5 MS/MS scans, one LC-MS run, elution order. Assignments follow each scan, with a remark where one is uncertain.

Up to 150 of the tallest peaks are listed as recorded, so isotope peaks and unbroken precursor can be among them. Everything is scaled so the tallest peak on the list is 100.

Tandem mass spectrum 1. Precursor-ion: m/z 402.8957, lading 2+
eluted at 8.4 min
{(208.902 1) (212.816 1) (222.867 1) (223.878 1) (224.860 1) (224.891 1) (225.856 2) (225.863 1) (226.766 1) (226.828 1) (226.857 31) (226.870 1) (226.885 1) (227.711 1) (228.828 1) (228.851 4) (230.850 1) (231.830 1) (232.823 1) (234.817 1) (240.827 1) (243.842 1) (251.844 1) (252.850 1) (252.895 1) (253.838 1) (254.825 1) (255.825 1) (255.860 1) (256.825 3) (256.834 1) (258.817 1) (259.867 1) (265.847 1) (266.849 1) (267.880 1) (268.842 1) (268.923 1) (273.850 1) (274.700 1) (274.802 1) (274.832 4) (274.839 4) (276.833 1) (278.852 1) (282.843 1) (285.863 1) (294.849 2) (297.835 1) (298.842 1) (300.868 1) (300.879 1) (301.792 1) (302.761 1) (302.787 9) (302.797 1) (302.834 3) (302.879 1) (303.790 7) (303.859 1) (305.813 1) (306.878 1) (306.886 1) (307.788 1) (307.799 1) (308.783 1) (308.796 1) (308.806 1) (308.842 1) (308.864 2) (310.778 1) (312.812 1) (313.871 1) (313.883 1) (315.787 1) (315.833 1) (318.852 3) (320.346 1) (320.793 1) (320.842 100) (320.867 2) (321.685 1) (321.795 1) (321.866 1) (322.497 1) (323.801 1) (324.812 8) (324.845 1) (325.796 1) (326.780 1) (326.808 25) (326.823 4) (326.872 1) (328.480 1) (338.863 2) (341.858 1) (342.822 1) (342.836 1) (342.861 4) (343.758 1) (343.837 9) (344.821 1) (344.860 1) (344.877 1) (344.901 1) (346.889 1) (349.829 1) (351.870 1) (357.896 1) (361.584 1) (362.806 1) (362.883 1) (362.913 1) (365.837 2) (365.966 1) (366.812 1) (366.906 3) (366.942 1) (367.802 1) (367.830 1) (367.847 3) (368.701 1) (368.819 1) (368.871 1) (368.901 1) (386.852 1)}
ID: unknown
Measured neutral mass: 803.777 Da

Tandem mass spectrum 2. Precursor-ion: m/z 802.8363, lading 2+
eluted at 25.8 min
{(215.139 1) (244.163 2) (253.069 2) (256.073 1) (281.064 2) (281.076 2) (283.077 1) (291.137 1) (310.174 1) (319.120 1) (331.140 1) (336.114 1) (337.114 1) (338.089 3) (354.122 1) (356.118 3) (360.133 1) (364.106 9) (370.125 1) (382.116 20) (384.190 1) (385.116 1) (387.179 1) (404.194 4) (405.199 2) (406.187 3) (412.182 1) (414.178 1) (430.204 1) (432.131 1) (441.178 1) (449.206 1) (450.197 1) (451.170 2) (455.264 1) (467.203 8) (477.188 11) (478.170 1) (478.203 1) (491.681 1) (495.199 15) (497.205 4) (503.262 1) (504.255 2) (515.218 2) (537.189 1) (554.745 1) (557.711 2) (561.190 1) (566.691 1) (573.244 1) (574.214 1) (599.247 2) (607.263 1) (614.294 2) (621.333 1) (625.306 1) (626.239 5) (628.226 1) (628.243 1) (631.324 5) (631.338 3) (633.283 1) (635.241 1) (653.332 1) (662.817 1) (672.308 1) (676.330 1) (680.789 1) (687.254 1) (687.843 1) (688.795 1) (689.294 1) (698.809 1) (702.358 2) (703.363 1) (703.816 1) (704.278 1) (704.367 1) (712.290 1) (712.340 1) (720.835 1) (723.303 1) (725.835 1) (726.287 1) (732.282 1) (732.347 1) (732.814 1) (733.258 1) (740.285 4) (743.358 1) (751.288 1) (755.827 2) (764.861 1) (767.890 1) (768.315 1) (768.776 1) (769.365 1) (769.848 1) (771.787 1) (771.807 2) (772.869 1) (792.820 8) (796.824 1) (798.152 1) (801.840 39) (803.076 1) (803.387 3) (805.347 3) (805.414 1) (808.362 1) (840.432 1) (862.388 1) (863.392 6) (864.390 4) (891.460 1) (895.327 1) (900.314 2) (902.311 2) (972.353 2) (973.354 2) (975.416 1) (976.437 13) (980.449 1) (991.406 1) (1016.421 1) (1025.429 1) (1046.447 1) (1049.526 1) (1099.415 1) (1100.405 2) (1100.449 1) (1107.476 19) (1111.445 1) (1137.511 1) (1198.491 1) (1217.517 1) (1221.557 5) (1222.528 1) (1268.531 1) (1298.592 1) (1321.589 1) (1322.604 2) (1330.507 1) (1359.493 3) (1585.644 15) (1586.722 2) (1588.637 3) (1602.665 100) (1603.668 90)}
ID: no peptide assigned
Measured neutral mass: 1603.658 Da

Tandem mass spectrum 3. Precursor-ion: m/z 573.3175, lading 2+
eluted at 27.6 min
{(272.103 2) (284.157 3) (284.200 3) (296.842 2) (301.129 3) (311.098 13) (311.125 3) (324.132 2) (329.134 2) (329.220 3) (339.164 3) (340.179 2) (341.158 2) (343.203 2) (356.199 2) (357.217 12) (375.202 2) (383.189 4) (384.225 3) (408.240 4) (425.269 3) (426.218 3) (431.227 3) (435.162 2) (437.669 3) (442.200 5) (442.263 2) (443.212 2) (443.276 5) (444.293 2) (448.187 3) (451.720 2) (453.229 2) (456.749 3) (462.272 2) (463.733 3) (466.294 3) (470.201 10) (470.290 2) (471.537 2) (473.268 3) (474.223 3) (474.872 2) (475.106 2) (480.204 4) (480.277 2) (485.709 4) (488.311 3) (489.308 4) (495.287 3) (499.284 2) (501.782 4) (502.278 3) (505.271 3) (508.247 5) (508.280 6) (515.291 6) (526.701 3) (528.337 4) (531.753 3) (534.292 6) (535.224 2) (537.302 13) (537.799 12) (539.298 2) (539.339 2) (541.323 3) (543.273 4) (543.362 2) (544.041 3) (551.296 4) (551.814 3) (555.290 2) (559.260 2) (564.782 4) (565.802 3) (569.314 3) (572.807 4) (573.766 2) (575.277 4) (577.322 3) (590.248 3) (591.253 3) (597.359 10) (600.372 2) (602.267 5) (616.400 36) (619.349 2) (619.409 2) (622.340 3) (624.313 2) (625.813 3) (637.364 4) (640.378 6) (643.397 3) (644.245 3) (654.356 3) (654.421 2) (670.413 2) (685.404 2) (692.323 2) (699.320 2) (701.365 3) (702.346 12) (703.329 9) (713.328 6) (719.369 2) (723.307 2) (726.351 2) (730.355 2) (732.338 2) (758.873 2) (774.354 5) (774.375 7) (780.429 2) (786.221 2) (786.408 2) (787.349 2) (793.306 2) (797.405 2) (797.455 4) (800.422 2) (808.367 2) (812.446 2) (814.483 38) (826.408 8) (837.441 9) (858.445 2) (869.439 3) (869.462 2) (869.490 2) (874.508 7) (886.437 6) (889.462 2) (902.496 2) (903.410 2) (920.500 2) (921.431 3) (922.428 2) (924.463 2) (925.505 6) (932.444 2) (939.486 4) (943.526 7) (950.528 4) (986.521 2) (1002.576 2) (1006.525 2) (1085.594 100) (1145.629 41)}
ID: unknown
Measured neutral mass: 1144.620 Da

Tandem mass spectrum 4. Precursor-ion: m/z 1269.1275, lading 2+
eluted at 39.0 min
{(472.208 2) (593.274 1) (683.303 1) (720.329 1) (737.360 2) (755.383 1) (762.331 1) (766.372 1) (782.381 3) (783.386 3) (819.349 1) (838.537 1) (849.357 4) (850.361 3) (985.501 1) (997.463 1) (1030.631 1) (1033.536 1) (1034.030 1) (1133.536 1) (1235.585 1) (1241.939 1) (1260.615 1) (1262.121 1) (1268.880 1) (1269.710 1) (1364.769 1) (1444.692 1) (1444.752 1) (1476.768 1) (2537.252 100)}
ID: AQSNAPNVPLTPGVQTISPM[+15.9949]PMDR 0.30 or AQSNAPNVPLTPGVQTISPMPM[+15.9949]DR 0.25
Measured neutral mass: 2536.240 Da
Ions assigned for the leading candidate:
m/z 762.331: y6
m/z 849.357: y7
m/z 1444.692: y13
m/z 1033.536: y19++
m/z 472.208: b5
m/z 683.303: b7
m/z 782.381: b8
m/z 1260.615: p-NH3++
m/z 2537.252: p
m/z 850.361: y7 M+1
m/z 1034.030: y19++ M+1

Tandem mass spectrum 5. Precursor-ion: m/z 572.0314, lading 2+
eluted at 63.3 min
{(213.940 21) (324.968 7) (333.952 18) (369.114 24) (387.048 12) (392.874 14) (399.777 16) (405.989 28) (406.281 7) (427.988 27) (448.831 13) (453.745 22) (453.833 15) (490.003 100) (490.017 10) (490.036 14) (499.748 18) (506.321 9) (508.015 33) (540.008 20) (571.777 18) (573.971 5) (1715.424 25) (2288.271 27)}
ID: unidentified
Measured neutral mass: 1142.048 Da

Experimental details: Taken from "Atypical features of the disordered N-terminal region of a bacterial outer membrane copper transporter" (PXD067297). Organism: Caulobacter vibrioides NA1000. Conditions of this sample: strain: NA1000; medium: PYE. Digest: trypsin. Mass spectrometer used: timsTOF Pro.